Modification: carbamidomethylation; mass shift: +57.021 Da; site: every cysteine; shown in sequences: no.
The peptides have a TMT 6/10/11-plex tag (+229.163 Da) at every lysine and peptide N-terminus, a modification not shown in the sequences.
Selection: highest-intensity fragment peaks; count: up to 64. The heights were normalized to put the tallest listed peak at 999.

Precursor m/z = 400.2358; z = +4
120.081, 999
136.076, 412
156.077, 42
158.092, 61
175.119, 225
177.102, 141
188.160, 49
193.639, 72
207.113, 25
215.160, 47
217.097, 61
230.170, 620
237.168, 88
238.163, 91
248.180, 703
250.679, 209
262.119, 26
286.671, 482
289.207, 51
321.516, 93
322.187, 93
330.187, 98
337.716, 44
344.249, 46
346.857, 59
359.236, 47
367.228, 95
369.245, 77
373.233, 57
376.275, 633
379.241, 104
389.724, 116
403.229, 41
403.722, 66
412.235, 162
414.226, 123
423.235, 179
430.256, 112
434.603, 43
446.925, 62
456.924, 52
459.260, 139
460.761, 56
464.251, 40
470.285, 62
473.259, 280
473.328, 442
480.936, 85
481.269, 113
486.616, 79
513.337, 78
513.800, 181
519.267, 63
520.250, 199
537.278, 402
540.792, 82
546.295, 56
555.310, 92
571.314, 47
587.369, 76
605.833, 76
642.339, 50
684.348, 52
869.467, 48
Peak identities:
120.081: imm F
136.076: imm Y
193.639: b1++
230.170: whole tag
237.168: y2++
286.671: b3++
321.516: b6+++
330.187: b4++
376.275: y1
403.722: b5++
470.285: y5++
473.259: b6-NH3++
473.328: y2
513.800: y6++
555.310: b3-NH3
571.314: y7++
642.339: b4-NH3
Best candidate: RADSFRYPK, confident, 99%
Elemental formula: C67[13C]8H118N18[15N]2O18 | Monoisotopic mass: 1596.9142 Da | Precursor error: -0.1 ppm | Bond coverage: 8 of 8 | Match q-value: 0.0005 | Protein's organism: Homo sapiens | Neutral mass: 1596.914 Da

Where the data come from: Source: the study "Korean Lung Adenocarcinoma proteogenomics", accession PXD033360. Sample source (organism): Homo sapiens. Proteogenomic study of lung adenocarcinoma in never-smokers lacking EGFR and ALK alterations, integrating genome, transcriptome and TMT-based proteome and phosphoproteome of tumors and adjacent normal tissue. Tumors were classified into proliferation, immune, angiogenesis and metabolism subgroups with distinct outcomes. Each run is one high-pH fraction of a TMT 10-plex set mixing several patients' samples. Conditions of this sample: material: lung tissue; clinical group: never-smoker lung adenocarcinoma without EGFR or ALK alteration; extract: tryptic peptides, high-pH reversed-phase fraction, global proteome; fraction: 12. The protease here was trypsin. MS instrument: Q Exactive | fragmentation: HCD.